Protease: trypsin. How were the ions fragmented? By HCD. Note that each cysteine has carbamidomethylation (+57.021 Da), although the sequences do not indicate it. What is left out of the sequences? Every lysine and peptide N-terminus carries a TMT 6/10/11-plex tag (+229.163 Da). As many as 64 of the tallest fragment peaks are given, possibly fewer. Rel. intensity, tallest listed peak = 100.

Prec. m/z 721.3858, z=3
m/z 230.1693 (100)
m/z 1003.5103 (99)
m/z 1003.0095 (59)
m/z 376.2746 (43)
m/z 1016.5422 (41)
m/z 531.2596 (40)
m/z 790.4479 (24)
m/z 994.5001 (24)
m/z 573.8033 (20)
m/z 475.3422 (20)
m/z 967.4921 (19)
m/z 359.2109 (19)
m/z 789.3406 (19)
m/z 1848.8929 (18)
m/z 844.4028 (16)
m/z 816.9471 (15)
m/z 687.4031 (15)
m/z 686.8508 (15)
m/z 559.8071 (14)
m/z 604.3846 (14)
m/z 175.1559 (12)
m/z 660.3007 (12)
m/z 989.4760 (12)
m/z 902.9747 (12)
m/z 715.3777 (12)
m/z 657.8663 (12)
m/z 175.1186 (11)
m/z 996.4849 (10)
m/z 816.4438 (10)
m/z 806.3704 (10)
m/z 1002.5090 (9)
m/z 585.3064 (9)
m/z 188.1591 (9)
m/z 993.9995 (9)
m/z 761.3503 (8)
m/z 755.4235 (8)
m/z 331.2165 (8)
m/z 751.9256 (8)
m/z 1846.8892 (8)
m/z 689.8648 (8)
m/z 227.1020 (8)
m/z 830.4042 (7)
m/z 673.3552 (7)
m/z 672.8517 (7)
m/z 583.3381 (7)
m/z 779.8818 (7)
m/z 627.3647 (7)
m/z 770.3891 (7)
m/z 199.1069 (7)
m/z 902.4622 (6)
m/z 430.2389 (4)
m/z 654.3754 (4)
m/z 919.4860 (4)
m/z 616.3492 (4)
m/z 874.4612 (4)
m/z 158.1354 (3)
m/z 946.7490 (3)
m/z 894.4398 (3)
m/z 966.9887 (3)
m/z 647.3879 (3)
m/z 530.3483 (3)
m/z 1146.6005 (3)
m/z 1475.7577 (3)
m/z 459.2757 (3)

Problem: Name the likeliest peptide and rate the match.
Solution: EGDEEKPEGEEVK - 0.99

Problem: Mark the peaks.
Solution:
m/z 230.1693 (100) tag ion
m/z 1003.5103 (99) ?
m/z 1003.0095 (59) ?
m/z 376.2746 (43) y1
m/z 1016.5422 (41) y7
m/z 531.2596 (40) b3
m/z 790.4479 (24) y5
m/z 994.5001 (24) ?
m/z 573.8033 (20) b6^2+
m/z 475.3422 (20) y2
m/z 967.4921 (19) ?
m/z 359.2109 (19) b1
m/z 789.3406 (19) b5
m/z 1848.8929 (18) ?
m/z 844.4028 (16) b11^2+
m/z 816.9471 (15) y10^2+ isotope
m/z 687.4031 (15) y8^2+
m/z 686.8508 (15) b8^2+
m/z 559.8071 (14) ?
m/z 604.3846 (14) y3
m/z 175.1559 (12) ?
m/z 660.3007 (12) b4
m/z 989.4760 (12) ?
m/z 902.9747 (12) ?
m/z 715.3777 (12) ?
m/z 657.8663 (12) ?
m/z 175.1186 (11) ?
m/z 996.4849 (10) ?
m/z 816.4438 (10) y10^2+
m/z 806.3704 (10) ?
m/z 1002.5090 (9) ?
m/z 585.3064 (9) ?
m/z 188.1591 (9) ?
m/z 993.9995 (9) ?
m/z 761.3503 (8) a5
m/z 755.4235 (8) ?
m/z 331.2165 (8) a1
m/z 751.9256 (8) y9^2+
m/z 1846.8892 (8) ?
m/z 689.8648 (8) ?
m/z 227.1020 (8) ?
m/z 830.4042 (7) ?
m/z 673.3552 (7) ?
m/z 672.8517 (7) ?
m/z 583.3381 (7) ?
m/z 779.8818 (7) b10^2+
m/z 627.3647 (7) ?
m/z 770.3891 (7) ?
m/z 199.1069 (7) ?
m/z 902.4622 (6) y12^2+
m/z 430.2389 (4) ?
m/z 654.3754 (4) ?
m/z 919.4860 (4) y6
m/z 616.3492 (4) internal EEK
m/z 874.4612 (4) ?
m/z 158.1354 (3) ?
m/z 946.7490 (3) ?
m/z 894.4398 (3) ?
m/z 966.9887 (3) ?
m/z 647.3879 (3) ?
m/z 530.3483 (3) ?
m/z 1146.6005 (3) b6
m/z 1475.7577 (3) ?
m/z 459.2757 (3) ?

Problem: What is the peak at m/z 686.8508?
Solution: m/z 686.8508 is assigned as b8^2+, that is, the first 8 residues (EGDEEKPE), charge 2+.

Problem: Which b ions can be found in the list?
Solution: b1, b3, b4, b5, b6, b8, b10 and b11.

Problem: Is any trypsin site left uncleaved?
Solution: None.

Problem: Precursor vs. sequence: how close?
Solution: The theoretical value, m/z 721.3859, yields a relative error of -0.1 ppm.